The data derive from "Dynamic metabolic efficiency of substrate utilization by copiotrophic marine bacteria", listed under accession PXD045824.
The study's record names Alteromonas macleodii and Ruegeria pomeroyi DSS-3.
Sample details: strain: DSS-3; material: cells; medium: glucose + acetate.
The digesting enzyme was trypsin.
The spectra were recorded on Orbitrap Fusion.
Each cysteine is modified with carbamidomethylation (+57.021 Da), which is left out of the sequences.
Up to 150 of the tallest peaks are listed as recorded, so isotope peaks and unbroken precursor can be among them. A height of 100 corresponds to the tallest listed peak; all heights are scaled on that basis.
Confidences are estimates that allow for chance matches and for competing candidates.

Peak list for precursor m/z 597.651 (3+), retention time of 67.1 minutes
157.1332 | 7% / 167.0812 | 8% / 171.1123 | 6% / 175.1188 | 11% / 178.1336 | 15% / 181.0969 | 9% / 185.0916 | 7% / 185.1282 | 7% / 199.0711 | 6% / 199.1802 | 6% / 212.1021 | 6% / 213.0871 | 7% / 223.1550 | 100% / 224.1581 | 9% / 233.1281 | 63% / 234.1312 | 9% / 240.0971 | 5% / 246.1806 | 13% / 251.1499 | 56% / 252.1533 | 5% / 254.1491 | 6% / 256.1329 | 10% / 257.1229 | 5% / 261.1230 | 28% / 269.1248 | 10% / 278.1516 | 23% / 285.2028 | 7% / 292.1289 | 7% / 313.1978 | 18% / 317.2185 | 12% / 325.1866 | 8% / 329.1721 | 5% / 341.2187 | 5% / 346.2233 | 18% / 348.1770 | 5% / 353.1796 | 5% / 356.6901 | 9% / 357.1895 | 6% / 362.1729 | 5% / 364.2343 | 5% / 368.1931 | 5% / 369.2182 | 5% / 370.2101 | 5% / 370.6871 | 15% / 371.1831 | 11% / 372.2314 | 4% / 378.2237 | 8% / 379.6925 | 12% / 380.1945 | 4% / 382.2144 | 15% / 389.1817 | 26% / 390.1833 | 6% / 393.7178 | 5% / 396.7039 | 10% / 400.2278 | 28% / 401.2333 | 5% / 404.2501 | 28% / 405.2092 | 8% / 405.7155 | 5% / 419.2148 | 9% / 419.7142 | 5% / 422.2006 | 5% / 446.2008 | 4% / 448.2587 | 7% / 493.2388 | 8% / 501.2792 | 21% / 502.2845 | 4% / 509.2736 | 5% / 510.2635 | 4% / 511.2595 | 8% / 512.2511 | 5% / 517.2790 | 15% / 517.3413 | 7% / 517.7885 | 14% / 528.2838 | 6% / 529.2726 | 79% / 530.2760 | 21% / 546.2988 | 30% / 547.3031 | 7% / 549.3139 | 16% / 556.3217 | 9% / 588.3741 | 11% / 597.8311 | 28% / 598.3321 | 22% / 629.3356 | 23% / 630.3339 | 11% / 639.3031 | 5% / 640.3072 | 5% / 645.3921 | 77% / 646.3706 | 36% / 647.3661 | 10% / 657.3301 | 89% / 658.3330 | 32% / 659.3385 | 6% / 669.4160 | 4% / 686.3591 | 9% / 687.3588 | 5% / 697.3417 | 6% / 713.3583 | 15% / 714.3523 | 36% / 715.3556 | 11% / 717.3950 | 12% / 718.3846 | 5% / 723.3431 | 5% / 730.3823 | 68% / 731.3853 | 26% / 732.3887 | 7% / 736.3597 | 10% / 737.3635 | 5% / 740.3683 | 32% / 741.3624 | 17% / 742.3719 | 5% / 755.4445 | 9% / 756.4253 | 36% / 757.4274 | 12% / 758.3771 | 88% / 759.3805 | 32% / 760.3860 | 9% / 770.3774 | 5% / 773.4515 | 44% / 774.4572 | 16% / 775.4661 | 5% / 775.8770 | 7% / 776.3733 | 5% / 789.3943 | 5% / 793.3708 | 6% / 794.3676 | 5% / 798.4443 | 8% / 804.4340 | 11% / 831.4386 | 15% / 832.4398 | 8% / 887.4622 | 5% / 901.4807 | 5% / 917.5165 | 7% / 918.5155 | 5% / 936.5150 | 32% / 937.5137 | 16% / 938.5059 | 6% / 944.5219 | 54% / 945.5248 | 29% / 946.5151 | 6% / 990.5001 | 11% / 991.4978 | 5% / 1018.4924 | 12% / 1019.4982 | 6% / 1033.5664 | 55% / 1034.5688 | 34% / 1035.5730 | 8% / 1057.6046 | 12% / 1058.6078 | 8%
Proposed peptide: RGVSEQTPYQGALSAVK
ID confidence: confident, 99%
Could also be: none
Elemental formula: C77H127N23O26
Monoisotopic mass: 1789.9323 Da
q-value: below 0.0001
From protein: PAN domain protein (SPO0133, Q5LWT4)
Protein's organism: Ruegeria pomeroyi
Neutral mass: 1789.931 Da
Residues the ladder does not order: R1-V3, A12-L13, V16-K17
Peaks accounted for:
m/z 157.1332: AL-CO internal
m/z 171.1123: AV internal
m/z 185.1282: AL internal
m/z 233.1281: PY-CO internal
m/z 234.1312: PY-CO internal isotope
m/z 246.1806: y(2)
m/z 256.1329: b(5)-H2O++
m/z 257.1229: QGA internal
m/z 261.1230: PY internal
m/z 285.2028: a(3)
m/z 292.1289: YQ internal
m/z 313.1978: b(3)
m/z 317.2185: y(3)
m/z 329.1721: b(6)++
m/z 362.1729: TPY internal
m/z 370.2101: QGAL internal
m/z 370.6871: b(7)-H2O++
m/z 371.1831: b(7)-NH3++
m/z 378.2237: y(8)-H2O++
m/z 379.6925: b(7)++
m/z 380.1945: b(7)++ isotope
m/z 389.1817: PYQ internal
m/z 390.1833: PYQ internal isotope
m/z 400.2278: b(4)
m/z 401.2333: b(4) isotope
m/z 404.2501: y(4)
m/z 419.2148: b(8)-H2O++
m/z 419.7142: b(8)-H2O++ isotope
m/z 446.2008: PYQG internal
m/z 501.2792: a(5)
m/z 502.2845: a(5) isotope
m/z 511.2595: b(5)-H2O
m/z 512.2511: b(5)-NH3
m/z 529.2726: b(5)
m/z 530.2760: b(5) isotope
m/z 588.3741: y(6)
m/z 629.3356: a(6)
m/z 630.3339: a(6) isotope
m/z 645.3921: y(7)
m/z 657.3301: b(6)
m/z 658.3330: b(6) isotope
m/z 659.3385: b(6) 2nd isotope
m/z 730.3823: a(7)
m/z 731.3853: a(7) isotope
m/z 732.3887: a(7) 2nd isotope
m/z 740.3683: b(7)-H2O
m/z 755.4445: y(8)-H2O
m/z 756.4253: y(8)-NH3
m/z 757.4274: y(8)-NH3 isotope
m/z 758.3771: b(7)
m/z 759.3805: b(7) isotope
m/z 760.3860: b(7) 2nd isotope
m/z 773.4515: y(8)
m/z 774.4572: y(8) isotope
m/z 775.4661: y(8) 2nd isotope
m/z 936.5150: y(9)
m/z 937.5137: y(9) isotope
m/z 990.5001: a(9)
m/z 991.4978: a(9) isotope
m/z 1018.4924: b(9)
m/z 1019.4982: b(9) isotope
m/z 1033.5664: y(10)
m/z 1034.5688: y(10) isotope
m/z 1035.5730: y(10) 2nd isotope
Another precursor seems to contribute: RGASIALEAANPAYETR/3 at m/z 597.31, with y(1) 175.1188, y(3) 405.2092, b(6) 556.3217, y(6) 736.3597, b(8) 798.4443